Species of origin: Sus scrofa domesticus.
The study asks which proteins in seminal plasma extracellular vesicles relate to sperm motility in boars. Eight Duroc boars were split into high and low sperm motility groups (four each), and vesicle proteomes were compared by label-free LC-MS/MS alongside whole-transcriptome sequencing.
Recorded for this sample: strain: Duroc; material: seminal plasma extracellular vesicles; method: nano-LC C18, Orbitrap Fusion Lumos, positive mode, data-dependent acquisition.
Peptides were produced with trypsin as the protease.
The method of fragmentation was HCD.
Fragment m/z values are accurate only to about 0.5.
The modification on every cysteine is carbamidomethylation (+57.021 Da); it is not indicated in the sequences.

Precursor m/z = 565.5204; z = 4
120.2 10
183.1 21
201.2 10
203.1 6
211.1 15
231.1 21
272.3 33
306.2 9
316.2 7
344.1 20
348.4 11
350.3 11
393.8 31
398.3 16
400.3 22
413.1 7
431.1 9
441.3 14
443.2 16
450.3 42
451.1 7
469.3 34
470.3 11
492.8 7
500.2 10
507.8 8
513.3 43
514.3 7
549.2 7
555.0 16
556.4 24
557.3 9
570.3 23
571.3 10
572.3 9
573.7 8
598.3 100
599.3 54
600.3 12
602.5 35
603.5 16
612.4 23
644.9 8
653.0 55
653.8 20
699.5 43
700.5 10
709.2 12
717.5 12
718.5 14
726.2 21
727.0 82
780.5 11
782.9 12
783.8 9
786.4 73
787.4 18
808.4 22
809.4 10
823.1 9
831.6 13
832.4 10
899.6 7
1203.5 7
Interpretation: RGIAAEPLFTGYCNHEHRM
Conf.: almost certain
Other candidates: none in contention
Modifications: only the fixed ones; Theoretical neutral mass: 2258.0473 Da; Share of listed intensity explained: 36%; Cleavages seen: 11 of 18; Taxon: Sus scrofa; Measured neutral mass: 2258.052 Da
Marked peaks:
  306.2 y2
  443.2 y3
  709.2 y5
  573.7 y8++
  1203.5 y9
  602.5 y9++
  653.0 y10++
  726.2 y11++
  782.9 y12++
  831.6 y13++
  398.3 b4
  469.3 b5
  598.3 b6
  348.4 b7++
  808.4 b8
  717.5 y11-H2O++
  441.3 a5
  570.3 a6
  780.5 a8
  120.2 immonium F
  470.3 b5 isotope
  809.4 b8 isotope